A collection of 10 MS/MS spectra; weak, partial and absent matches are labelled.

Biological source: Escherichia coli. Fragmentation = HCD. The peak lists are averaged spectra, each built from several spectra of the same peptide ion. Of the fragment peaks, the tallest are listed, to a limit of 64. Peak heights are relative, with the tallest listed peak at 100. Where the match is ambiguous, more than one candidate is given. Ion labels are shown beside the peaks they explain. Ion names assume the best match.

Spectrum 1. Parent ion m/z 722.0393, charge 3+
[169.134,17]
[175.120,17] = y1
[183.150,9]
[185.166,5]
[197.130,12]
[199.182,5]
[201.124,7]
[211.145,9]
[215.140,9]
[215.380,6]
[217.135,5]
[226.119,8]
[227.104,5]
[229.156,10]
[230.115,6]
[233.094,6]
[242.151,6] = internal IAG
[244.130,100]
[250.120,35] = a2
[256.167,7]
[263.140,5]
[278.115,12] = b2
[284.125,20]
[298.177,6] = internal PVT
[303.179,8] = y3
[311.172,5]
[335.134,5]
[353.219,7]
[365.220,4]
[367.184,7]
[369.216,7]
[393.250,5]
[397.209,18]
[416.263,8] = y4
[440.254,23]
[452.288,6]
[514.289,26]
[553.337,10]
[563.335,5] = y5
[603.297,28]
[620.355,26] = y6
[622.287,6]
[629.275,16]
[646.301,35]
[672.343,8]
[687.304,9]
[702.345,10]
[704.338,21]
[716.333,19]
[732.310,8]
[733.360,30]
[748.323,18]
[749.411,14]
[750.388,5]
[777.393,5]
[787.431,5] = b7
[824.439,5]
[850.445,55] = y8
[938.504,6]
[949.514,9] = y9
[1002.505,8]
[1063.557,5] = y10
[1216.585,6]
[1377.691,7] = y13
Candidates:
  NYPVTLVAENNVTEGFIAGR | 99%
Intensity explained: 24%
Bond coverage: 10 of 19
Taxon: Escherichia coli
Order not shown by the fragments: N1-Y2, P3-V7, A8-N10, T13-E14, A18-G19

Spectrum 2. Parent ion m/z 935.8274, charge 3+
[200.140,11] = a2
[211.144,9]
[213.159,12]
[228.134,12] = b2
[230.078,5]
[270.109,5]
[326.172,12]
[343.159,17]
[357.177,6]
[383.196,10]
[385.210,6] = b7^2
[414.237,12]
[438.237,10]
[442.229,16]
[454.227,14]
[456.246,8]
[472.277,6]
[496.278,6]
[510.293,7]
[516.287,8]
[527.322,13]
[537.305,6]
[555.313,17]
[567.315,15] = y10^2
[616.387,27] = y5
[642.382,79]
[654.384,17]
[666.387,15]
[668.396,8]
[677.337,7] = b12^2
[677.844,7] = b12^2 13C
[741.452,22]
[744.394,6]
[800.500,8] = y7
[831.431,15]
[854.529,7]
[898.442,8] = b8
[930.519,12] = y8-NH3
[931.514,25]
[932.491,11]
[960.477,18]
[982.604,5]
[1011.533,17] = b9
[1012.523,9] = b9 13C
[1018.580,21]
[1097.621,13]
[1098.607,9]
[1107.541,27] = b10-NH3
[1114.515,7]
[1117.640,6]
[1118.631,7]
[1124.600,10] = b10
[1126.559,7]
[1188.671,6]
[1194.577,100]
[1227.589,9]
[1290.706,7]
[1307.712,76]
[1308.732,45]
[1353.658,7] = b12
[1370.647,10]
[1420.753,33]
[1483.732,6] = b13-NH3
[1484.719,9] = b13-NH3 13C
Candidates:
  NLGFSHLEIINDFTAVSM(ox)AIPMLKK | 85%
Intensity explained: 20%
Bond coverage: 9 of 24
Taxon: Escherichia coli
Order not shown by the fragments: N1-L2, G3-L7, N11-D12, F13-A15, V16-M18, A19-I20, P21-K25

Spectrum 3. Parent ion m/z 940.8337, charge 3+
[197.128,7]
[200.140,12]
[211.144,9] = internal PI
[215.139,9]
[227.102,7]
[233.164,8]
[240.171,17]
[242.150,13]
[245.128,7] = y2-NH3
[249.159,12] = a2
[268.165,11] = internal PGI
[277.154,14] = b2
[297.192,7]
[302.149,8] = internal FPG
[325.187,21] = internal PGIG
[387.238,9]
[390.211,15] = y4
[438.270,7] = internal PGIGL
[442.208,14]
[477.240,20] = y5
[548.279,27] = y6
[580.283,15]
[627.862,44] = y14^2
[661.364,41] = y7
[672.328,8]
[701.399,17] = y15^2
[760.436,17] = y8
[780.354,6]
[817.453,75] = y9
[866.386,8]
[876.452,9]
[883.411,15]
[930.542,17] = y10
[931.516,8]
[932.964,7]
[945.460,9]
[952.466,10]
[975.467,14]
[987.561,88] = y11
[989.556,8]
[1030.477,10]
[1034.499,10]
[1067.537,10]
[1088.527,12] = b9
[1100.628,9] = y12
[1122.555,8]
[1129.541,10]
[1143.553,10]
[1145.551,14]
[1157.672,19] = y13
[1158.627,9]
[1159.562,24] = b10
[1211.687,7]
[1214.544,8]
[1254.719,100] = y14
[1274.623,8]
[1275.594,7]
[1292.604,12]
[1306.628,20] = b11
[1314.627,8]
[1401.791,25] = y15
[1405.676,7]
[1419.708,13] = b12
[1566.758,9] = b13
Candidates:
  IYPIAQC(pam)NNAFIFPGIGLGVIASGASR | 99%
Intensity explained: 66%
Bond coverage: 16 of 26
Taxon: Escherichia coli
Order not shown by the fragments: I1-Y2, P3-N9, G24-R27

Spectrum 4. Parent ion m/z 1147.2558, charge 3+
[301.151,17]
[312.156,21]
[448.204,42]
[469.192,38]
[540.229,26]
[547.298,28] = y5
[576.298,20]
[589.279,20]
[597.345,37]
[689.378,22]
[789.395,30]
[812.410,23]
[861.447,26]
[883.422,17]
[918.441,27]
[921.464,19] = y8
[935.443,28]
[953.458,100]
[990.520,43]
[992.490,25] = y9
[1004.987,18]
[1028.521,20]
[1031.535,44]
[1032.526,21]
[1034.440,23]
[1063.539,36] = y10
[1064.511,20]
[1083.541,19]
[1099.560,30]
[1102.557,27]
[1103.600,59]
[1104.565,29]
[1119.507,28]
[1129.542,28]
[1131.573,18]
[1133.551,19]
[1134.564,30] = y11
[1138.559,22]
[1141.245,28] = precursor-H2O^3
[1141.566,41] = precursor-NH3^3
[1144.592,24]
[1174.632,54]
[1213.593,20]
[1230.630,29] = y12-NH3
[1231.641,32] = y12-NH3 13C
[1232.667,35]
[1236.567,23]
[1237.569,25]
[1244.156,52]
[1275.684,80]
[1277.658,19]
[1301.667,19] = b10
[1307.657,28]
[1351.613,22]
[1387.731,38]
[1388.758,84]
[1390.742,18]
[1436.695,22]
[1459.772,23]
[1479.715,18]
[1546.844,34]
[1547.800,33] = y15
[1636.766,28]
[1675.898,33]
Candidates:
  VIGDDC(ger)EISPYTVVEDANLAAAC(cam)TIGPFAR | 60%

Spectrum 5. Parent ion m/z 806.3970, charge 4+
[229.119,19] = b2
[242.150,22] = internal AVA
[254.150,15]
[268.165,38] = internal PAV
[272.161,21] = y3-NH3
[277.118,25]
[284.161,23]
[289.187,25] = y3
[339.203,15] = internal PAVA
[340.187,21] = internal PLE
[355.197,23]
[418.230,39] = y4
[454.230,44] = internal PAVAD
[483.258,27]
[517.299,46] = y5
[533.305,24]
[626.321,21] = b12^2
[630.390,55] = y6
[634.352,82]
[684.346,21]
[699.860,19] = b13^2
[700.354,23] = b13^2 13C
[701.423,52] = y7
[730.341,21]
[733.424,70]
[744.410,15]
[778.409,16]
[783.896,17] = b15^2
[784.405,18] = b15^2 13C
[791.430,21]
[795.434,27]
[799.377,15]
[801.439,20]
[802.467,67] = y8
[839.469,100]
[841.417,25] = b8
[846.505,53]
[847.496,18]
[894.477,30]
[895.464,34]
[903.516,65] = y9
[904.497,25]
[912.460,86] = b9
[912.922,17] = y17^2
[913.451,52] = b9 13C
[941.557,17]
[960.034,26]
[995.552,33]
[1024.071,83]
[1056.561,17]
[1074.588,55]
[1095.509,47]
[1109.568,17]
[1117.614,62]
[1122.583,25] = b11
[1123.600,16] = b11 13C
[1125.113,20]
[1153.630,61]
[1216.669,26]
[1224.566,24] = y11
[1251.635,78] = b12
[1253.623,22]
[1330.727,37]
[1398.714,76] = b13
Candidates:
  LDGASLHFAPLEFPAVADFE(diox)C(cam)TTALVEAAK | 99%
Intensity explained: 45%
Bond coverage: 15 of 29
Taxon: Escherichia coli
Order not shown by the fragments: L1-D2, G3-F8, P10-L11, P14-A15, V16-F19, E20-C21, A28-K30

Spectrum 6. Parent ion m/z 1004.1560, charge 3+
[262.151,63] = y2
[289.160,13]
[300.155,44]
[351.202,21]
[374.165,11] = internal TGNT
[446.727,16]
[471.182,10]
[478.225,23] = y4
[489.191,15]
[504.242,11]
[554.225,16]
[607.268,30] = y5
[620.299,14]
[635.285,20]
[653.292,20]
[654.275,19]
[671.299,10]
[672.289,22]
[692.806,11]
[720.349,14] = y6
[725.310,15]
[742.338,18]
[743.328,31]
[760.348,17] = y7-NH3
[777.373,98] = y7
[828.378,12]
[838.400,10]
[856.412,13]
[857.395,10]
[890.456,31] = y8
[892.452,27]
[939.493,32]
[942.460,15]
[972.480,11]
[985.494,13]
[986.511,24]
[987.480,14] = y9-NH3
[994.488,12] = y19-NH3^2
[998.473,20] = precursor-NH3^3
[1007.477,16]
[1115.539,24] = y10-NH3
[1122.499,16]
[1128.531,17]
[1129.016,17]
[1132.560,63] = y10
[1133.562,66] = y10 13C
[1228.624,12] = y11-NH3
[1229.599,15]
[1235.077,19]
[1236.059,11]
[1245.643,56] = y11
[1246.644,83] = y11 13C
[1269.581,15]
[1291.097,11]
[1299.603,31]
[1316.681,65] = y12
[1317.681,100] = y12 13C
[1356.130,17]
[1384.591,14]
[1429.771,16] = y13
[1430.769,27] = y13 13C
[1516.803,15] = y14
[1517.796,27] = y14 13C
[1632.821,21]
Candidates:
  DCLLYANGRTGNTDSLALQNIGLETDSR | 90%
Intensity explained: 55%
Bond coverage: 11 of 27
Taxon: Escherichia coli
Order not shown by the fragments: D1-D14, Q19-N20, T25-D26, S27-R28
Likely co-fragmented peptide: DALLENVTVREDGTIDFDDGSKTENTR (3+), giving b3 at 300.155, y5 at 620.299, y8 at 892.452, y9 at 1007.477, y10 at 1122.499, y11 at 1269.581, y12 at 1384.591

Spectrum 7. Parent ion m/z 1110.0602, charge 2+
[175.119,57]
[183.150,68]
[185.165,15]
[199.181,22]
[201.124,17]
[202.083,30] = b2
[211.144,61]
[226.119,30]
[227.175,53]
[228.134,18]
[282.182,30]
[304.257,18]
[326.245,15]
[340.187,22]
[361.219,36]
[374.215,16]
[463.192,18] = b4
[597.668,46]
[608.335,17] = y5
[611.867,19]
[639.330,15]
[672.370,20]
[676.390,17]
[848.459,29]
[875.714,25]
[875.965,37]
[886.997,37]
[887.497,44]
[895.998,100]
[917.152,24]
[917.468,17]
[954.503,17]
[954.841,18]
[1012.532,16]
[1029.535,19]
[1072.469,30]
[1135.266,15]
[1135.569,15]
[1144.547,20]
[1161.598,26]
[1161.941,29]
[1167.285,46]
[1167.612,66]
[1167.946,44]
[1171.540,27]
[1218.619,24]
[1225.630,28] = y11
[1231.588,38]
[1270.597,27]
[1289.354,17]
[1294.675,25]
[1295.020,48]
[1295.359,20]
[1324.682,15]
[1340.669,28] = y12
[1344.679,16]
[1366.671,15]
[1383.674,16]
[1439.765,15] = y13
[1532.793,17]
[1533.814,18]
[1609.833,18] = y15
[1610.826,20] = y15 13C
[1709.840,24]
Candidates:
  NSNFFGLVDGLN(ox)FAVQYLGK | 90%
Intensity explained: 10%
Bond coverage: 7 of 19
Taxon: Escherichia coli
Order not shown by the fragments: N1-S2, N3-F4, G6-L7, G10-V15, Q16-K20

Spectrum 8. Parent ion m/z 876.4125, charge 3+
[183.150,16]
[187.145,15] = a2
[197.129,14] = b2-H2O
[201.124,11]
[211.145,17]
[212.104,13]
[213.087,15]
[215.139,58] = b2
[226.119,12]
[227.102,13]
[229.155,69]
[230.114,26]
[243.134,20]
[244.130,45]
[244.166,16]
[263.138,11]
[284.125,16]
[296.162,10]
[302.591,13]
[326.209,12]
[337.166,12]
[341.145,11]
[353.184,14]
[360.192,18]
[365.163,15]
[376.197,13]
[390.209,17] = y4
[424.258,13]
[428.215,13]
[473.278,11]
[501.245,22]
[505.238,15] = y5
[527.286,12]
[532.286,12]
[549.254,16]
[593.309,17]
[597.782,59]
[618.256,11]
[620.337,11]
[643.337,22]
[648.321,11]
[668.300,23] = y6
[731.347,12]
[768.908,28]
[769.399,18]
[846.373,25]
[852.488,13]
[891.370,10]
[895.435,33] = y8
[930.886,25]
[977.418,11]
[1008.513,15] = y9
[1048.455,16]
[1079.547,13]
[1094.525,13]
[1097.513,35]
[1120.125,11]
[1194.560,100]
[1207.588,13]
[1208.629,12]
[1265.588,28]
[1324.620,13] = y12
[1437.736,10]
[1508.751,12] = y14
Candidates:
  LTQETMDYHALNAMLNLYDSAGR | 90%
Intensity explained: 17%
Bond coverage: 8 of 22
Taxon: Escherichia coli
Order not shown by the fragments: L1-T2, Q3-H9, A10-L11, N12-M14, N16-L17, S20-R23

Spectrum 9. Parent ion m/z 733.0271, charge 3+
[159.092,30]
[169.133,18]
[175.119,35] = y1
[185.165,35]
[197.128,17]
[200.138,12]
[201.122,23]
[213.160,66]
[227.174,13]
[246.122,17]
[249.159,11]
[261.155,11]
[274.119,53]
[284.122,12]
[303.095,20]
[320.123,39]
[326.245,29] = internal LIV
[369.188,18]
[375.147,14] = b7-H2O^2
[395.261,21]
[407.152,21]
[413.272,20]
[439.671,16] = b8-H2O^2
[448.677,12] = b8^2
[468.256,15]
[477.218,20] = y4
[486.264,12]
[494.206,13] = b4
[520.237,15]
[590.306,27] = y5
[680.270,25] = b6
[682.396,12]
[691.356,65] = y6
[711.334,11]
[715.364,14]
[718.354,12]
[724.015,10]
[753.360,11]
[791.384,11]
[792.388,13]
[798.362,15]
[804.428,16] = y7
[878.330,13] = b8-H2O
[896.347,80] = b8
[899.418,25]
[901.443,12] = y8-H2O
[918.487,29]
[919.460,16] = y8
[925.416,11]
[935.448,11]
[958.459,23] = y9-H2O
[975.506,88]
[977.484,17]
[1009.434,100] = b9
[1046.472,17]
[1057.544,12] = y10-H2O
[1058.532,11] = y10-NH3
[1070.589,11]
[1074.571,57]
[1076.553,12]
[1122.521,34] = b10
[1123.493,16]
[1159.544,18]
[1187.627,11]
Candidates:
  HNNQGESELIVGN(deam)LTLNMGR | 95%
Intensity explained: 38%
Bond coverage: 11 of 19
Taxon: Escherichia coli
Order not shown by the fragments: H1-Q4, G5-E6, S7-E8, V11-G12, N17-G19

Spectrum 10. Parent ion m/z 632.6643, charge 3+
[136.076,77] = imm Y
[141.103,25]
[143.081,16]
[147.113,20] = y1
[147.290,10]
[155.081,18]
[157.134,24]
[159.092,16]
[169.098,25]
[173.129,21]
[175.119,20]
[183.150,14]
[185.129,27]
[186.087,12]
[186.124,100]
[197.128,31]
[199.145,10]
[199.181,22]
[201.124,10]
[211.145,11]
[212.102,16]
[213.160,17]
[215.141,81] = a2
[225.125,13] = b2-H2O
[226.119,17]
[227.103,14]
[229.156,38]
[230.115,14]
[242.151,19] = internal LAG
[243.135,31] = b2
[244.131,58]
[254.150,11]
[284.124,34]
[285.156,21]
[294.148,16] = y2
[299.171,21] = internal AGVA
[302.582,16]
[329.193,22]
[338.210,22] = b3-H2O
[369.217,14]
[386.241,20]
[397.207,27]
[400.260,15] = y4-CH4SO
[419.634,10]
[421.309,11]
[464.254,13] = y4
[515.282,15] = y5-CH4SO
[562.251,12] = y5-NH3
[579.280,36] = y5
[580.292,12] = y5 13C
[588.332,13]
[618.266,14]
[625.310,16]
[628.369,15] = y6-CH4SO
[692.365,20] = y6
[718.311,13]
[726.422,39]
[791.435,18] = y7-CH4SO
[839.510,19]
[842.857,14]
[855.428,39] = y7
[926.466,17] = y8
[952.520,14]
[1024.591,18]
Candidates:
  ELLAGVATNTAYLDGLM(ox)K | 90%
Intensity explained: 35%
Bond coverage: 8 of 17
Taxon: Escherichia coli
Order not shown by the fragments: E1-L2, L3-T10, G15-L16